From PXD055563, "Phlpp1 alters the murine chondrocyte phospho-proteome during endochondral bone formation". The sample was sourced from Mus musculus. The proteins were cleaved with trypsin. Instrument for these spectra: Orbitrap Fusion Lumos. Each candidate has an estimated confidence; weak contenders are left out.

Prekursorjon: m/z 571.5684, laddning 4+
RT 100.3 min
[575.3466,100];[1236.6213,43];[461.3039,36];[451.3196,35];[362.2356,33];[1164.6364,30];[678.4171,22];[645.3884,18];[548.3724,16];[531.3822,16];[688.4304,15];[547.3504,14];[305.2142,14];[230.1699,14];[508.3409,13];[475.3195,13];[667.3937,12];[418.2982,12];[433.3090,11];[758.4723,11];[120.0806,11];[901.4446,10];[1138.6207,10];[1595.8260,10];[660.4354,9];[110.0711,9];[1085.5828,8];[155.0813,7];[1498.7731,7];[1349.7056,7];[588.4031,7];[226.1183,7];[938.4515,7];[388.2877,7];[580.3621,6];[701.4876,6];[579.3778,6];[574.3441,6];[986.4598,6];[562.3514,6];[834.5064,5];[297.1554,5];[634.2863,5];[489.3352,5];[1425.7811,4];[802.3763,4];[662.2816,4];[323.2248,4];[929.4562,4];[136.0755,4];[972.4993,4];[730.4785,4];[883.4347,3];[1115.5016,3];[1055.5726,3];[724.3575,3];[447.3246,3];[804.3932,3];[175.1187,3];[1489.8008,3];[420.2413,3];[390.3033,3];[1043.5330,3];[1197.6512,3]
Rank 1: [TMTpro]-GVNLPGAAVDLPAVSEK[TMTpro] plus a calcium ion in place of two protons (+37.947 Da), site not determined
Chance of being right: 90%
Alternative assignments: none
Neutral mass: 2282.244 Da
Fragment ions:
451.3196	y1
580.3621	y2
667.3937	y3
1498.7731	y12
1595.8260	y13
362.2356	b1
461.3039	b2
575.3466	b3
688.4304	b4
1236.6213	b10
1349.7056	b11
562.3514	y2-H2O
433.3090	a2
547.3504	a3
660.4354	a4
155.0813	int PG
226.1183	int PGA
297.1554	int PGAA
305.2142	whole tag